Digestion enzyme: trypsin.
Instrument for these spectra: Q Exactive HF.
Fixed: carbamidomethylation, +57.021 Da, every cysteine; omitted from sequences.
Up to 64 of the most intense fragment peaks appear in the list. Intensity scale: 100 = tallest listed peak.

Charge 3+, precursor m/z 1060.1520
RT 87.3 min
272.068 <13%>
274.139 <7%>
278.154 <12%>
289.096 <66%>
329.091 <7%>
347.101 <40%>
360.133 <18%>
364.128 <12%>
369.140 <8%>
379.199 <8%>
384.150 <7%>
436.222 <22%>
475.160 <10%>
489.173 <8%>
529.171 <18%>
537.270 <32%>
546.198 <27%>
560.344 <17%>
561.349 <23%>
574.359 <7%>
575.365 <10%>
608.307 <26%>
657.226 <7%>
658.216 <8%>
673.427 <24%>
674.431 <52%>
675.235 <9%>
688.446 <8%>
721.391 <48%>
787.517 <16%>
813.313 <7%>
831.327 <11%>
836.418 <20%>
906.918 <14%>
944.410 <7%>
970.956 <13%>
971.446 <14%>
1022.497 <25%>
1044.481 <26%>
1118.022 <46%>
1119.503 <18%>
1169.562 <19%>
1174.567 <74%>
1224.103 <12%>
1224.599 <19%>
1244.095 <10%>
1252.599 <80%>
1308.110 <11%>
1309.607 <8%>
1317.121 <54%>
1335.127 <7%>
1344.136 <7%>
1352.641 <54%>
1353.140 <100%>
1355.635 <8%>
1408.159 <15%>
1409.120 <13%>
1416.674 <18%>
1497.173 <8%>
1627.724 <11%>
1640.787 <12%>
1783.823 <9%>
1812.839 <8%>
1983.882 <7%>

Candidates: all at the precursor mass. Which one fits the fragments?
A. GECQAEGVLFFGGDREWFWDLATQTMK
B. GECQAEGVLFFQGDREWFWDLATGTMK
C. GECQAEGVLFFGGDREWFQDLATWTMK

GECQAEGVLFFQGDREWFWDLATGTMK, candidate B.

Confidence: 0.99
Fragment annotation:
mz,ion
278.154,y2
379.199,y3
436.222,y4
537.270,y5
608.307,y6
721.391,y7
836.418,y8
1022.497,y9
1169.562,y10
1355.635,y11
1640.787,y13
1812.839,y15
906.918,y15^2
970.956,y16^2
1044.481,y17^2
1118.022,y18^2
1174.567,y19^2
1224.103,y20^2
1252.599,y21^2
1317.121,y22^2
1352.641,y23^2
1416.674,y24^2
347.101,b3
475.160,b4
546.198,b5
675.235,b6
831.327,b8
944.410,b9
1244.095,y21-NH3^2
1308.110,y22-H2O^2
1344.136,y23-NH3^2
1408.159,y24-NH3^2
329.091,b3-H2O
529.171,b5-NH3
657.226,b6-H2O
658.216,b6-NH3
813.313,b8-H2O
289.096,CQ internal
360.133,CQA internal
489.173,ECQA internal
1224.599,y20^2 M+1
1353.140,y23^2 M+1